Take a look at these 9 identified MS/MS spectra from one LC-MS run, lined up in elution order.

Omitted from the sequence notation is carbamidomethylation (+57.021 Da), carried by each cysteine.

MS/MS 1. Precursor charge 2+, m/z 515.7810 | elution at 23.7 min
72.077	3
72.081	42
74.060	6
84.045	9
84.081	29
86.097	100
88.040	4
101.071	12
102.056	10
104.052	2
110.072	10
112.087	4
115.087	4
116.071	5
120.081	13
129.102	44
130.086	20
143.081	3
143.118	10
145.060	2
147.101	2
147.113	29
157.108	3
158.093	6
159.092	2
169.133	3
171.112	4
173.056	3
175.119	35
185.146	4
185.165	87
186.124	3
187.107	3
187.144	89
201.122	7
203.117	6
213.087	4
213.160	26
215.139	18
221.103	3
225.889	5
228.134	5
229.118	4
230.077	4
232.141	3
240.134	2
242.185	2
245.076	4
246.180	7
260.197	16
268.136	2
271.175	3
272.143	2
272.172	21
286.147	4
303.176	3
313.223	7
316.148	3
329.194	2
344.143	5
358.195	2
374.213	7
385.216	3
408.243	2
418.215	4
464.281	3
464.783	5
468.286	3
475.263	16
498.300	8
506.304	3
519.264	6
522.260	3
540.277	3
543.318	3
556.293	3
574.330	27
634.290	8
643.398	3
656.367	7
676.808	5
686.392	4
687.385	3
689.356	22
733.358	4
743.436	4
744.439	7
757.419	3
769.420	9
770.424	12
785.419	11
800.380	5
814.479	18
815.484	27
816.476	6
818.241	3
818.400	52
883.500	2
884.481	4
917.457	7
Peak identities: y1 +R = 175.119, y2 +Q = 303.176, y3 +A = 374.213, y4 +T = 475.263, y5 +V = 574.330, y6 +D = 689.356, y7 +E = 818.400, y8 +V = 917.457, b2 +IV = 213.160, b5 +EDV = 556.293, y1-H2O = 157.108, y1-NH3 = 158.093, y2-NH3 = 286.147, y7-H2O = 800.380, a2 = 185.165, internal VT = 201.122, internal VE = 229.118, internal ED = 245.076, internal DVT = 316.148, internal VED = 344.143, Imm-V = 72.081, Imm-T = 74.060, Imm-E-H2O = 84.045, Imm-L/I = 86.097, Imm-D = 88.040, Imm-Q = 101.071, Imm-E = 102.056, Imm-R-NH3 = 112.087
Possible identities:
#1 IVEDVTAQR	0.99
Modified residues: none
Observed mass: 1029.547 Da

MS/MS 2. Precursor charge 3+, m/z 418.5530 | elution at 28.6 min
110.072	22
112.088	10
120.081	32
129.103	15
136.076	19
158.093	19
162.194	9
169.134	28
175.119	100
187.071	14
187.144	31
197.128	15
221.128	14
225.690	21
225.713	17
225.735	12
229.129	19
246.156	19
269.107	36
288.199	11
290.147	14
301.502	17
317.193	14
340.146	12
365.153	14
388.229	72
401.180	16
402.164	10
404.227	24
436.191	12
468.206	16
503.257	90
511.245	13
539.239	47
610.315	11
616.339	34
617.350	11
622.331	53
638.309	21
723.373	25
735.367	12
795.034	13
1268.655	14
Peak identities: y1 +R = 175.119, y2 +A = 246.156, y3 +A = 317.193, y4 +A = 388.229, y5 +D = 503.257, y6 +I = 616.339, b2 +MH = 269.107, b3 +A = 340.146, b4 +Q = 468.206, b5 +A = 539.239, b6 +V = 638.309, y1-NH3 = 158.093, y2-NH3 = 229.129, a5 = 511.245, a6 = 610.315, internal DA = 187.071, Imm-H = 110.072, Imm-R-NH3 = 112.088
Possible identities:
#1 MHAQAVIDAAAR	0.99
Modified residues: none
Observed mass: 1252.637 Da

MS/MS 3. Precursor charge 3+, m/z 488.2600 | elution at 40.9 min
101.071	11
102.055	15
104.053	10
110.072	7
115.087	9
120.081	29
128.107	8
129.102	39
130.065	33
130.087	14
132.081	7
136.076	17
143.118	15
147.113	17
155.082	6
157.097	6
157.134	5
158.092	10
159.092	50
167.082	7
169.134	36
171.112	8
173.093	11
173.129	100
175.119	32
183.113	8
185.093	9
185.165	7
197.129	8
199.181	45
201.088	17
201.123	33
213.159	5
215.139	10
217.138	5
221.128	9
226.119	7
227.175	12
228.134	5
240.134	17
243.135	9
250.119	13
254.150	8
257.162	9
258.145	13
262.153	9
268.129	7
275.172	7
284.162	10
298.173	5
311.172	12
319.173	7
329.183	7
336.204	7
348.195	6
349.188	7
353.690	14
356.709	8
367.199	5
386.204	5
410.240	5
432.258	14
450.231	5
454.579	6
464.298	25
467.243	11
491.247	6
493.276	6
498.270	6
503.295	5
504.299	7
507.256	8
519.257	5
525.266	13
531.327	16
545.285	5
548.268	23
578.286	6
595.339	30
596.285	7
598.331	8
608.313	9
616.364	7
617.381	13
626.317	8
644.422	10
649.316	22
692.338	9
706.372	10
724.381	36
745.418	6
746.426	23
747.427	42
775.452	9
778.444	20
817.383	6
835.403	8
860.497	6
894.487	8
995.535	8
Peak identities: y1 +K = 147.113, y2 +Q = 275.172, y4 +SE = 491.247, y5 +G = 548.268, y6 +T = 649.316, y7 +W = 835.403, b2 +TV = 201.123, y1-H2O = 129.102, y1-NH3 = 130.087, y2-H2O = 257.162, y2-NH3 = 258.145, y3-H2O = 386.204, y7-H2O = 817.383, b2-H2O = 183.113, b3-H2O = 284.162, a2 = 173.129, internal VAG = 228.134, internal TVAG = 329.183, Imm-Q = 101.071, Imm-E = 102.055, Imm-W = 159.092
Possible identities:
#1 TVTVAGVWTGSEQK	0.90
Modified residues: none
Observed mass: 1461.758 Da

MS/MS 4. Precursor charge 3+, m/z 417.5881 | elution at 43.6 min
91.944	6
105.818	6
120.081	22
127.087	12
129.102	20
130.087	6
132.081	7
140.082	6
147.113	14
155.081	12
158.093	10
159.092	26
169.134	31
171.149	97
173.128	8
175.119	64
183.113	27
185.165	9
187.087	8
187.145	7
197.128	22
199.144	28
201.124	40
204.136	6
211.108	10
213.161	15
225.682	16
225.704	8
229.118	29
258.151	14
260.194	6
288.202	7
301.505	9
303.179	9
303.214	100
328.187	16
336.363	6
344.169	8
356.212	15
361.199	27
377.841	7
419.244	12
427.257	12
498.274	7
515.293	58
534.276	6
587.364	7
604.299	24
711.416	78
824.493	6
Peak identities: y1 +R = 175.119, y2 +K = 303.214, y4 +PD = 515.293, y4++ = 258.151, y6 +PV = 711.416, y6++ = 356.212, y7 +I = 824.493, b2 +VV = 199.144, b4 +LD = 427.257, y1-NH3 = 158.093, y4-NH3 = 498.274, a2 = 171.149, internal PV-CO = 169.134, internal VL-CO = 185.165, internal PV = 197.128, internal LD-CO = 201.124, internal VL = 213.161, internal LD = 229.118, internal VLD = 328.187
Possible identities:
#1 VVLDIPVPDKR	0.99
Modified residues: none
Observed mass: 1249.742 Da

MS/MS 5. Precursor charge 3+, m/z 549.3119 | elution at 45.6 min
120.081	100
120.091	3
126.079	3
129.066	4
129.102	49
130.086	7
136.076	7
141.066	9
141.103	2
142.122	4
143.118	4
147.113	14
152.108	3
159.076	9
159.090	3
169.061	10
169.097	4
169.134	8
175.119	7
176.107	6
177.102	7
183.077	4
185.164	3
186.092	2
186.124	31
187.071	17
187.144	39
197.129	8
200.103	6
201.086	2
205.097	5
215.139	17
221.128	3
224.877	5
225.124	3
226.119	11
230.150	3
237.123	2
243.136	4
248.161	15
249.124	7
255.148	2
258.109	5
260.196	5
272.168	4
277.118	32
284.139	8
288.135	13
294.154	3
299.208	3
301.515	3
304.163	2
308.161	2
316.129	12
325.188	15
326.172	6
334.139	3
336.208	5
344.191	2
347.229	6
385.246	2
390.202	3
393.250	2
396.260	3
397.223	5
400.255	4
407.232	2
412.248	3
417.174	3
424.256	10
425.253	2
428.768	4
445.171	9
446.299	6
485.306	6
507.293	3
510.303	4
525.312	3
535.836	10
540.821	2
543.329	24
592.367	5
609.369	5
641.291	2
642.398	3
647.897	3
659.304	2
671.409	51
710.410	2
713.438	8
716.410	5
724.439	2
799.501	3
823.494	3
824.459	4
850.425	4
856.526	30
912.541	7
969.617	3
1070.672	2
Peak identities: y1 +K = 147.113, y2 +T = 248.161, y3 +V = 347.229, y4 +V = 446.299, y6 +PQ = 671.409, y6++ = 336.208, y7 +K = 799.501, y7++ = 400.255, y8 +G = 856.526, y8++ = 428.768, y9 +I = 969.617, y9++ = 485.306, y10++ +T = 535.836, y11++ +L = 592.367, b2 +EG = 187.071, b3 +F = 334.139, y1-H2O = 129.102, y1-NH3 = 130.086, y2-H2O = 230.150, y4-NH3++ = 215.139, y12-H2O++ = 647.897, b2-H2O = 169.061, b3-H2O = 316.129, b4-H2O = 445.171, b6-H2O = 659.304, a2 = 159.076, internal GF-CO = 177.102, internal GK = 186.124, internal GF = 205.097, internal EL-H2O = 225.124, internal PQ = 226.119, internal EL = 243.136, internal FE-CO = 249.124, internal FE = 277.118, internal IGK = 299.208, internal PQV = 325.188, internal LTIG = 385.246, internal FEL = 390.202, internal IGKP = 396.260, internal PQVV = 424.256, Imm-F = 120.081
Possible identities:
#1 EGFELTIGKPQVVTK	0.99
Modified residues: none
Observed mass: 1644.914 Da
Apparently also in the isolation window: GEAQAVPWLK [z=2] - b3 = 258.109, y2 = 260.196, y4 = 543.329, y5 = 642.398, y6 = 713.438

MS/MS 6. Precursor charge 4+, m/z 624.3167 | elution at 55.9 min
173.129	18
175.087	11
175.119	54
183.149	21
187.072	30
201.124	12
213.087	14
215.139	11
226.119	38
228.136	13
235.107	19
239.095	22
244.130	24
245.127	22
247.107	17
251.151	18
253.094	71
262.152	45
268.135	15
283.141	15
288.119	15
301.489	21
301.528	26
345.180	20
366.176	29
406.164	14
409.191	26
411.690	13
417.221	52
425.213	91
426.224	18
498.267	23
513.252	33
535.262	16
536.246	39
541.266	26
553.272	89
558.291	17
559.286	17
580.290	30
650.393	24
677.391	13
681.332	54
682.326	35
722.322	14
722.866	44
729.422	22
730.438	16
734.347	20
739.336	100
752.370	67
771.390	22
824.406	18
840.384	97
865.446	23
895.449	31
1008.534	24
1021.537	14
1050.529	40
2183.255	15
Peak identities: y1 +R = 175.119, y2 +S = 262.152, y3 +Y = 425.213, y4 +Q = 553.272, y5 +E = 682.326, y6 +G = 739.336, y7 +T = 840.384, y9 +PI = 1050.529, b2 +DK = 244.130, b3 +T = 345.180, b5 +VN = 558.291, b12++ = 722.866, b13++ +P = 771.390, y2-NH3 = 245.127, y4-H2O = 535.262, y4-NH3 = 536.246, y4-H2O++ = 268.135, y6-NH3 = 722.322, y7-H2O++ = 411.690, b2-H2O = 226.119, b5-NH3 = 541.266, internal TV-CO = 173.129, internal GE = 187.072, internal TV = 201.124, internal DP = 213.087, internal IT = 215.139, internal NI = 228.136, internal IH = 251.151, internal HD = 253.094, internal TGE = 288.119, internal IHD = 366.176
Possible identities:
#1 DKTVNINFFIHDPITGEQYSR	0.99
Modified residues: none
Observed mass: 2493.238 Da
Apparently also in the isolation window: LGDPIEAQALLATYGQGR [z=3] - y4 = 417.221, y6 = 681.332, y7 = 752.370, b9 = 895.449, b10 = 1008.534

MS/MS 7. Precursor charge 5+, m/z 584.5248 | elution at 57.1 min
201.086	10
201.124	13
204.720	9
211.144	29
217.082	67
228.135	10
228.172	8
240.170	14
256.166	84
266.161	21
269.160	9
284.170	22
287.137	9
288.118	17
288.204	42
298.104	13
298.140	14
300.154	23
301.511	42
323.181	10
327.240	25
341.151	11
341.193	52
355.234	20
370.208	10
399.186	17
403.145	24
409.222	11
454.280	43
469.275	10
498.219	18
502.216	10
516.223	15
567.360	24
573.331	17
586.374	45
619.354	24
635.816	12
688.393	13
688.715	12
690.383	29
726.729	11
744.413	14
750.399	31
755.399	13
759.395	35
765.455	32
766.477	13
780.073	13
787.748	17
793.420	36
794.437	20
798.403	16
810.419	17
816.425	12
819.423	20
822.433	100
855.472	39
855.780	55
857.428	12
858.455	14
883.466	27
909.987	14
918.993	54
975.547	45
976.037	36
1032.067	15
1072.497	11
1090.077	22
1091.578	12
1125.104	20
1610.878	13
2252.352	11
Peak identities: y2 +HK = 284.170, y3 +G = 341.193, y4 +I = 454.280, y5 +L = 567.360, y7 +PT = 765.455, y12++ = 690.383, y14++ +EE = 819.423, y15++ +K = 883.466, y16++ +A = 918.993, y17++ +L = 975.547, y18++ +L = 1032.067, y18+++ = 688.393, y19+++ +D = 726.729, y20++ +A = 1125.104, y20+++ = 750.399, y21+++ +E = 793.420, y23+++ +VS = 855.472, b3 +VVG = 256.166, b4 +V = 355.234, b23+++ = 822.433, y2-H2O = 266.161, y3-H2O = 323.181, y14-H2O++ = 810.419, y16-H2O++ = 909.987, a3 = 228.172, a4 = 327.240, internal EA = 201.086, internal SE = 217.082, internal SEA = 288.118, internal ADL = 300.154, internal SEAD = 403.145, internal PTLIGH = 619.354
Possible identities:
#1 VVGVVSEADLLAKEELRDTEPTLIGHK	0.99
Modified residues: none
Observed mass: 2917.588 Da

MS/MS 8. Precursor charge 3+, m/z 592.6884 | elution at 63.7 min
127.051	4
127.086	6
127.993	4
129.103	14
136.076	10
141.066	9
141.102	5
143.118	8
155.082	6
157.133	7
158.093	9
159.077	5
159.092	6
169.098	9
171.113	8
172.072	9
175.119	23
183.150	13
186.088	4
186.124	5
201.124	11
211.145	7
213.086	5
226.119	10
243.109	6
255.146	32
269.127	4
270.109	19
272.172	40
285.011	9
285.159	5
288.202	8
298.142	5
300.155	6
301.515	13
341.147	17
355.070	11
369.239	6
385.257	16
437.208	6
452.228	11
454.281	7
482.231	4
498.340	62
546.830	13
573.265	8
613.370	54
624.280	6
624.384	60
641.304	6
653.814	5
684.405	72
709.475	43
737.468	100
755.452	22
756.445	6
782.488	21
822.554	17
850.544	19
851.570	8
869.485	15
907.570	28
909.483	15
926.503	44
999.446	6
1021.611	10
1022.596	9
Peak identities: y1 +R = 175.119, y2 +P = 272.172, y3 +L = 385.257, y4 +L = 498.340, y5 +D = 613.370, y6 +A = 684.405, y8 +NA = 869.485, y9 +G = 926.503, b4 = 454.281, b6 +IG = 624.384, b7 +L = 737.468, b7++ = 369.239, b8 +L = 850.544, b9 +G = 907.570, b10 +N = 1021.611, b11++ +A = 546.830, y1-NH3 = 158.093, y2-NH3 = 255.146, y9-NH3 = 909.483, a7 = 709.475, a8 = 822.554, internal IG-CO = 143.118, internal IG = 171.113, internal GN = 172.072, internal PL-CO = 183.150, internal NA = 186.088, internal LS = 201.124, internal PL = 211.145, internal GNA = 243.109, internal LGN = 285.159, internal ADL = 300.155
Possible identities:
#1 RPLSIGLLGNAADLLPR	0.99
Modified residues: none
Observed mass: 1775.043 Da

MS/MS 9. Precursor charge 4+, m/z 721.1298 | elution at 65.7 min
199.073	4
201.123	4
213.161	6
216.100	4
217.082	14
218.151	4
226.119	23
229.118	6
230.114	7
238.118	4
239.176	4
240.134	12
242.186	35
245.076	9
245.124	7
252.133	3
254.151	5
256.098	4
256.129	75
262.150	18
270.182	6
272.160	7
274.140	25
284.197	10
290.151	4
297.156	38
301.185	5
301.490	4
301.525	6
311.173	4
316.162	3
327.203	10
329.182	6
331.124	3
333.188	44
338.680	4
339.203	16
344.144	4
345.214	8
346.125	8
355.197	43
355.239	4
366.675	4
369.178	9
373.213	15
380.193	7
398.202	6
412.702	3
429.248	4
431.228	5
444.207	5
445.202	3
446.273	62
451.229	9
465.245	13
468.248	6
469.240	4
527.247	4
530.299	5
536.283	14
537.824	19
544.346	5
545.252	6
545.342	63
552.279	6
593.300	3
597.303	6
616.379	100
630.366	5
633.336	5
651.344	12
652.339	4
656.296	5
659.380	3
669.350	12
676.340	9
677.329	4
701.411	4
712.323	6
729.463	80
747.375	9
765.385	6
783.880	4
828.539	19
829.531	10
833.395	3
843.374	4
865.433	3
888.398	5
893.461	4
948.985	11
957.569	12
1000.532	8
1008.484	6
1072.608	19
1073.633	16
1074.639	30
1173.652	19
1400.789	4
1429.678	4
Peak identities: y2 +SR = 262.150, y3 +A = 333.188, y4 +L = 446.273, y5 +V = 545.342, y6 +A = 616.379, y7 +I = 729.463, y8 +V = 828.539, y9 +E = 957.569, y10 +D = 1072.608, y11 +T = 1173.652, y14 +GGL = 1400.789, b3 +TAT = 274.140, b4 +V = 373.213, b7 +PQA = 669.350, y2-NH3 = 245.124, y3-NH3 = 316.162, y4-NH3 = 429.248, b3-H2O = 256.129, b4-H2O = 355.197, b7-H2O = 651.344, b7-NH3 = 652.339, a4 = 345.214, internal DT-H2O = 199.073, internal TV = 201.123, internal VI = 213.161, internal TGG = 216.100, internal DT = 217.082, internal PQ = 226.119, internal EV = 229.118, internal AGT = 230.114, internal APA = 240.134, internal DE = 245.076, internal ATV-H2O = 254.151, internal ATV = 272.160, internal VIA = 284.197, internal PQA = 297.156, internal APAA = 311.173, internal TGGL = 329.182, internal DTGG = 331.124, internal DEV = 344.144, internal TDE = 346.125, internal PAAGT = 398.202, internal PQAPA = 465.245, internal PAAGTA = 469.240, internal PQAPAA = 536.283
Possible identities:
#1 TATVPQAPAAGTAQDTGGLTDEVIAVLASR	0.90
Modified residues: none
Observed mass: 2880.490 Da

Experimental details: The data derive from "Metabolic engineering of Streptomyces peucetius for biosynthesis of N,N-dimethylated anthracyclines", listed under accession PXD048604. Sample from Streptomyces peucetius subsp. caesius. The industrial Streptomyces peucetius strain G001 was engineered with aclarubicin and rhodomycin pathway genes and a dnrS deletion to produce N,N-dimethylated anthracyclines. Label-free quantitative proteomics of the engineered strain MAG304, grown in E1 medium and harvested after 2, 3 or 4 days, was used to check whether the P450 DoxA is abundant enough. Proteins were digested with trypsin. For these measurements the instrument was Q Exactive HF and fragmentation was done by HCD.